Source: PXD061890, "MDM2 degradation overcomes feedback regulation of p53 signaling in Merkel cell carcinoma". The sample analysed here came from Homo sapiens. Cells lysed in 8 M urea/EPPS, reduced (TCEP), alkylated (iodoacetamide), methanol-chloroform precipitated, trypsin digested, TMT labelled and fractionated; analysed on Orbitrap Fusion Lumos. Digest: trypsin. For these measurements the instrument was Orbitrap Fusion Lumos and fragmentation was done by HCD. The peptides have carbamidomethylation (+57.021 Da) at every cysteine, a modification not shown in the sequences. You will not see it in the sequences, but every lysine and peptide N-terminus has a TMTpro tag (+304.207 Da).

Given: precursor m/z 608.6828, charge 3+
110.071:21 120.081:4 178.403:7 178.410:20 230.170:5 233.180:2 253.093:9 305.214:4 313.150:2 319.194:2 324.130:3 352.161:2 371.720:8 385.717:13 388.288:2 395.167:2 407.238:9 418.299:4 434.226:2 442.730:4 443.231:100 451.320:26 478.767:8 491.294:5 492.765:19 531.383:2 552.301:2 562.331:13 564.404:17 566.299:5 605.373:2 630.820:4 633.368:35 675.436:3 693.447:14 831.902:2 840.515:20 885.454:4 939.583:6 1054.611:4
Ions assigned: 451.320 (y1 +K), 564.404 (y2 +L), 693.447 (y3 +E), 840.515 (y4 +F), 939.583 (y5 +V), 1054.611 (y6 +D), 491.294 (b1 +W), 562.331 (b2 +A), 633.368 (b3 +A), 385.717 (b4++ +H), 885.454 (b5 +D), 443.231 (b5++), 492.765 (b6++ +V), 566.299 (b7++ +F), 630.820 (b8++ +E), 675.436 (y3-H2O), 434.226 (b5-H2O++), 605.373 (a3), 253.093 (internal HD), 324.130 (internal AHD), 352.161 (internal HDV), 395.167 (internal AAHD), 110.071 (H immonium), 120.081 (F immonium), 305.214 (intact tag)
Match: WAAHDVFELK
Reliability: 99%
Mods: only the fixed ones | Elemental formula: C74[13C]14H132N16[15N]4O21 | Monoisotopic mass: 1823.0227 Da | Precursor error: +2.1 ppm | Backbone bonds with an ion: 9 of 9 | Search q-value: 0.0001 | From protein: DNA excision repair protein ERCC-6-like 2 (ERCC6L2, Q5T890) | Taxon: Homo sapiens | Neutral mass: 1823.027 Da | Order not fixed by the main ion series: none